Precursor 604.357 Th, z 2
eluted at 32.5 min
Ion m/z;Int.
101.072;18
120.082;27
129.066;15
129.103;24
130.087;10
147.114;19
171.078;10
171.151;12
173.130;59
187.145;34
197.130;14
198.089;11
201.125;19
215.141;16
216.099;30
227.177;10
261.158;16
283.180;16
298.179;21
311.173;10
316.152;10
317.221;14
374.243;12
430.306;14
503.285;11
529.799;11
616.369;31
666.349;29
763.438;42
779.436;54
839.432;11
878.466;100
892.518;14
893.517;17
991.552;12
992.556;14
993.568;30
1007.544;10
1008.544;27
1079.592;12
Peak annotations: y1 +K at 147.11, y2 +N at 261.16, y3 +L at 374.24, y4 +E at 503.29, y5 +Y at 666.35, y6 +L at 779.44, y7 +L at 892.52, y8 +T at 993.57, b2 +LT at 215.14, y1-H2O at 129.10, y1-NH3 at 130.09, b2-H2O at 197.13, b3-H2O at 298.18, a2 at 187.15
Best match: LTTLLYELNK, probability 99%
Monoisotopic mass: 1206.6860 Da
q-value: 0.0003
Neutral mass: 1206.699 Da
Order taken from the database: L1-T2
Apparently also in the isolation window: GASIDFGEIGIK (2+, m/z 603.83): b2 at 129.07, b3 at 216.10, y3 at 317.22, y4 at 430.31, y6 at 616.37, y7 at 763.44, y8 at 878.47, y9 at 991.55

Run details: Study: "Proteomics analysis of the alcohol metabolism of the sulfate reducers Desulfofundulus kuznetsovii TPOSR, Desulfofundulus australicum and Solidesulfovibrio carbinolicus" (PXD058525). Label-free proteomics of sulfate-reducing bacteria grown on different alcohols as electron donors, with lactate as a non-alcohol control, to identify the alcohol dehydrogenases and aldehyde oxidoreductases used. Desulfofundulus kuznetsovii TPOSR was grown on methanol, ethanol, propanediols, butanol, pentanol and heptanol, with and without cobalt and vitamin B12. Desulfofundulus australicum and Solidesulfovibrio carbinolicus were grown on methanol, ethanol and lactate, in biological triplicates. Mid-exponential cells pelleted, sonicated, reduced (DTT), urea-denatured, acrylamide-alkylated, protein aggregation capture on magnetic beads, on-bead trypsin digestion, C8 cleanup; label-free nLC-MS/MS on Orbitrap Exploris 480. Experimental condition: material: cells; genotype: wild type; treatment: electron donor: methanol; dose: 20 mM; medium: sulfate basal medium with cobalt and vitamin B12; time: mid-exponential phase. Peptides were generated by digestion with trypsin. MS/MS on Orbitrap Exploris 480, fragmentation by HCD.